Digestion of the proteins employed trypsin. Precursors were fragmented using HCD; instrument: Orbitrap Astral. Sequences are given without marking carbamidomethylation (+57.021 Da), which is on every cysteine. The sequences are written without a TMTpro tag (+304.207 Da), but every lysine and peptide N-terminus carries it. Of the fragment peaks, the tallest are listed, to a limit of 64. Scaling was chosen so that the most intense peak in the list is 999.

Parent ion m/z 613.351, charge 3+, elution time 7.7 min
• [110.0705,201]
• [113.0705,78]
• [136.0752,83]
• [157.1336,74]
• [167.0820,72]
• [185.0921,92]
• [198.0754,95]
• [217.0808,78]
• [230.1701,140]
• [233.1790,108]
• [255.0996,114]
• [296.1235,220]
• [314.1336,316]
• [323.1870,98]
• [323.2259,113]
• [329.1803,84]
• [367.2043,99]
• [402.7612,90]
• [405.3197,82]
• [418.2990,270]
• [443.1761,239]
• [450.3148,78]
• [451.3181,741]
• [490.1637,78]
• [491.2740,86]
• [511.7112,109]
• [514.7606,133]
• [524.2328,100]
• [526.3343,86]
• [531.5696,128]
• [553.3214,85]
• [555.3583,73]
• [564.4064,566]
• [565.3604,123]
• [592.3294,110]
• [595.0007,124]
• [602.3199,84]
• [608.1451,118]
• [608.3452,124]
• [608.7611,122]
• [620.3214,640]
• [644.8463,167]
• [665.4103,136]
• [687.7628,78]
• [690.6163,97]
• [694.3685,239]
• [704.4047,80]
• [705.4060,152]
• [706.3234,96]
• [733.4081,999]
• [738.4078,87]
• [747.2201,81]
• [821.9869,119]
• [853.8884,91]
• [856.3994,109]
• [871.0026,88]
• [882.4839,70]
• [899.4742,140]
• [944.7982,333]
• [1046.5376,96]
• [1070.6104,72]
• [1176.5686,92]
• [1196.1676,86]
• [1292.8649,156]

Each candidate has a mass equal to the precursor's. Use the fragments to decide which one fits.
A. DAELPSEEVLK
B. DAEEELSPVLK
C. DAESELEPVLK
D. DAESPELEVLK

A: DAELPSEEVLK. Series b and y, matched ions: 7 for A, 4 for B, 4 for C and 5 for D.

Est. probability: 0.99
Fragment matches: {"296.1235": "int(PSE-H2O)", "314.1336": "int(PSE)", "443.1761": "int(PSEE)", "451.3181": "y(1)", "491.2740": "b(2)", "553.3214": "y(7) 2+", "564.4064": "y(2)", "592.3294": "a(3)", "602.3199": "b(3)-H2O", "620.3214": "b(3)", "705.4060": "a(4)", "733.4081": "b(4)", "899.4742": "b(6)-H2O", "1046.5376": "b(7)"}